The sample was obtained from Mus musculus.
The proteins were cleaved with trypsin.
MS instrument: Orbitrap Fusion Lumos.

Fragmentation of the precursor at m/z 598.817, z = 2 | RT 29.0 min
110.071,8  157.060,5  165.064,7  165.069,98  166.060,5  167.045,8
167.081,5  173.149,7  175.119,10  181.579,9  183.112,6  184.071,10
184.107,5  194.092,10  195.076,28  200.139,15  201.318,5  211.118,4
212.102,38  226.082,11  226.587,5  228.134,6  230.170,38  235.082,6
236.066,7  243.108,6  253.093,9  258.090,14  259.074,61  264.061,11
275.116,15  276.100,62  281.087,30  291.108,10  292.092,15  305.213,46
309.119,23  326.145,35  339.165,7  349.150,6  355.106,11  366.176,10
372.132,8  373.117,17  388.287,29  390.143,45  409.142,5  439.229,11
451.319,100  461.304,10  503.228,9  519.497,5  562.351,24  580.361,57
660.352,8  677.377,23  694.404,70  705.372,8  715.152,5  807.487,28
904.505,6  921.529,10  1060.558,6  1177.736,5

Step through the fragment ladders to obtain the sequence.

Converting the precursor at m/z 598.817 (2+) to neutral mass gives 1195.619 Da.

Stepping through the y ions from the C-terminus, beginning from water plus a proton (19.018):
y1 451.319: +432.301 = K(+304.21)
y2 580.361: +129.042 = E
y3 694.404: +114.043 = N
y4 807.487: +113.083 = L/I
y5 921.529: +114.042 = N
From the end of the y ladder to the whole peptide (MH+): 275.10 = a gap, perhaps M(+15.99) + Q

b ladder as read from the N-terminus, with a proton (1.007) as the base:
b2 276.100: +275.093 = a gap, perhaps M(+15.99) + Q
b3 390.143: +114.043 = N
b4 503.228: +113.085 = L/I
Subtract the last b ion from the whole peptide (MH+, less water): 675.39 = an unread stretch

These steps get as far as <gap 275.093>NLNEK(tmtpro), leaving the gaps open. L stands for leucine or isoleucine, which have the same mass.

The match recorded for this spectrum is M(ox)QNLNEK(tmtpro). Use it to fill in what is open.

Gap 275.093 -> M(ox)Q (275.094)
Calculated mass 1195.619 Da; observed 1195.619 Da.

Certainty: firm, 99%
Annotated peaks: internal NL-CO = 200.139, b2-CH4SO = 212.102, internal NL = 228.134, internal QN = 243.108, b2-H2O = 258.090, b2-NH3 = 259.074, b2 = 276.100, intact tag = 305.213, b3-CH4SO = 326.145, b3-H2O = 372.132, b3-NH3 = 373.117, b3 = 390.143, b4-CH4SO = 439.229, y1 = 451.319, b4 = 503.228, y2-H2O = 562.351, y2 = 580.361, y3-NH3 = 677.377, y3 = 694.404, y4 = 807.487, y5-NH3 = 904.505, y5 = 921.529